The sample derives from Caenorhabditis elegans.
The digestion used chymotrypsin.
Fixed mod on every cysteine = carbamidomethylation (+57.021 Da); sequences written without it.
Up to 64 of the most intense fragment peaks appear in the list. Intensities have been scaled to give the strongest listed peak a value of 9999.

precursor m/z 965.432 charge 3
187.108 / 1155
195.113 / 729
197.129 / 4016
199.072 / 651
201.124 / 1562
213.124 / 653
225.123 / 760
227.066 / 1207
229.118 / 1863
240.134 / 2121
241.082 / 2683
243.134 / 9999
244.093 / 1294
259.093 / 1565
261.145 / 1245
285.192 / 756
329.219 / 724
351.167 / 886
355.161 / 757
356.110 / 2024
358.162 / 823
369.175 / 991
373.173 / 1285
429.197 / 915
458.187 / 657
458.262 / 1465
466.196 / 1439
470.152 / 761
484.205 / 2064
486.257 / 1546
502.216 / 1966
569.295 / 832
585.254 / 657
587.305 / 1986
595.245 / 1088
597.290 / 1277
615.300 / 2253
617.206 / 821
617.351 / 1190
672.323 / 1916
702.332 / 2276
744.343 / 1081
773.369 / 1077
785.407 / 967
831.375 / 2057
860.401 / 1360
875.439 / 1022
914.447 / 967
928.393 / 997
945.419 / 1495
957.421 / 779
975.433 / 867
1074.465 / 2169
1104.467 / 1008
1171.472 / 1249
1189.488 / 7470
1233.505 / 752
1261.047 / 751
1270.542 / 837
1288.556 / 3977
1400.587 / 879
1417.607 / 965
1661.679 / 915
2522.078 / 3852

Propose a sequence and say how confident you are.
KTVEEDENEDVEEDSTGIEEKDIEL
Confidence: 0.99

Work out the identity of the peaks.
y2-H2O 243.134, b10 1189.488, b11 1288.556, internal EE-H2O 241.082, b6 702.332, b9 1074.465, b7 831.375, b5 587.305, internal EEKD 502.216, internal VE 229.118, internal EE 259.093, internal TV 201.124, internal EKDI 486.257, b8 945.419, b4 458.262, internal EN 244.093, internal EKD 373.173, b10-H2O 1171.472, y2 261.145, y5 617.351, b10²⁺ 595.245, y7 875.439, b8-NH3 928.393, b12 1417.607, internal GIEE 429.197, b14 1661.679, y17²⁺ 975.433, b11-H2O 1270.542, b5-H2O 569.295, internal VEE 358.162, internal EKD-H2O 355.161, b22²⁺ 1261.047, b3 329.219, internal NEDV 458.187, b2-NH3 213.124

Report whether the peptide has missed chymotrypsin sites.
It has none.